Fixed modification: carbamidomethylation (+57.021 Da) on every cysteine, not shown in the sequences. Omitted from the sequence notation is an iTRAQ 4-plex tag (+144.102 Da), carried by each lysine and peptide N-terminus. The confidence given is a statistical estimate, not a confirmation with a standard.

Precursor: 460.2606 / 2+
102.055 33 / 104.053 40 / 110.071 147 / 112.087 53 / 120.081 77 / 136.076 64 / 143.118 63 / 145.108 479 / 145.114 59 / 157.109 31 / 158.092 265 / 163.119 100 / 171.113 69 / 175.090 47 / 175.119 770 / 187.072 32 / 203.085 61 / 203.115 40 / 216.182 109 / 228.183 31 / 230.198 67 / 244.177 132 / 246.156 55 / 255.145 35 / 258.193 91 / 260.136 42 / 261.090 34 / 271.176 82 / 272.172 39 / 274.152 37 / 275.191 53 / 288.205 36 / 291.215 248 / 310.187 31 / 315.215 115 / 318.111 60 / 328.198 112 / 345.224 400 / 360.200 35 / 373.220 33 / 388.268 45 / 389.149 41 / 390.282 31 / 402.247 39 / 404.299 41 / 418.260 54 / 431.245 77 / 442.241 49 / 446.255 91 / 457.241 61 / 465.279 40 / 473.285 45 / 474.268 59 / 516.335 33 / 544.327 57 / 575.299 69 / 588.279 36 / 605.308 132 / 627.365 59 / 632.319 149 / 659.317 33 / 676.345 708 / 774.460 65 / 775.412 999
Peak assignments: y1 (175.119) | y6 (676.345) | cleaved tag (145.108) | y3 (345.224) | y1-NH3 (158.092) | b5 (632.319) | b1 (244.177) | y5 (605.308) | b2 (315.215) | y3-NH3 (328.198) | a1 (216.182) | b3 (446.255) | y2-NH3 (271.176) | b4 (575.299) | int. GL (171.113) | int. GL-CO (143.118) | y4-NH3 (457.241) | int. AM (203.085) | int. MEG (318.111) | y4 (474.268) | a3 (418.260) | imm. R-NH3 (112.087) | int. AM-CO (175.090) | int. AMEG (389.149) | imm. M (104.053) | y2 (288.205) | y5-NH3 (588.279) | int. ME (261.090) | imm. E (102.055) | y6-NH3 (659.317) | int. EG (187.072) | y1-H2O (157.109)
ID: VAMEGLR 99%
PTMs: only the fixed ones
Formula: C36[13C]3H70N11[15N]O11S
Theoretical neutral mass: 918.5079 Da
Share of listed intensity explained: 61%
Taxon: Mus musculus
Precursor neutral mass: 918.507 Da

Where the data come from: The sample under study is from Mus musculus. Conditions of this sample: material: sperm; itraq mix: Cmtm4 knockout and wild type. Enzymatic digestion was performed using trypsin. For these measurements the instrument was Q Exactive.